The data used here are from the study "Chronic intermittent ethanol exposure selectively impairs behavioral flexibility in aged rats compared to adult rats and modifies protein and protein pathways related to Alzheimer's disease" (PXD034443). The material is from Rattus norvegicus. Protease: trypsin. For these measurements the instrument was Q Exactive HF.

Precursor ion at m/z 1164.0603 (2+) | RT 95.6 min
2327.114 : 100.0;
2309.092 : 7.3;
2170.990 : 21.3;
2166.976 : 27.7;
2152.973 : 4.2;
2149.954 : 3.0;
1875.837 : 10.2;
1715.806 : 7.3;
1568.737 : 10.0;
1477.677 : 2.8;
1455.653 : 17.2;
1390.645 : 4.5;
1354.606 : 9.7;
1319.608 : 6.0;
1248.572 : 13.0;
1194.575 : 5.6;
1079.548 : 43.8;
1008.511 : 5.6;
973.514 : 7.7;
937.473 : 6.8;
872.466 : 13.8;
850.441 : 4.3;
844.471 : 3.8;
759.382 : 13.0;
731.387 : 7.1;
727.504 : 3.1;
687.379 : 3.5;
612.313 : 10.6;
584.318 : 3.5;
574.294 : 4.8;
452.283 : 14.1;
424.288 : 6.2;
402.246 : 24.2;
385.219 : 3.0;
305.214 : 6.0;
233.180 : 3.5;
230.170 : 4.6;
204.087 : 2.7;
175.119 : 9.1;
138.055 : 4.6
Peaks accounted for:
175.119,y_1
402.246,y_3
574.294,y_5
687.379,y_6
850.441,y_7
937.473,y_8
1008.511,y_9
1079.548,y_10
1194.575,y_11
1354.606,y_12
1455.653,y_13
1568.737,y_14
1715.806,y_15
1875.837,y_16
452.283,b_1
612.313,b_2
759.382,b_3
872.466,b_4
973.514,b_5
1248.572,b_7
1319.608,b_8
1390.645,b_9
1477.677,b_10
385.219,y_3-NH3
424.288,a_1
584.318,a_2
731.387,a_3
844.471,a_4
2327.114,parent
305.214,whole tag
Sequences that fit:
* [+304.2071]-FC[+57.0215]FLTC[+57.0215]DAASYLGDNLR (0.99)
Calculated mass: 2326.1047 Da; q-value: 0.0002; Protein's organism: Rattus norvegicus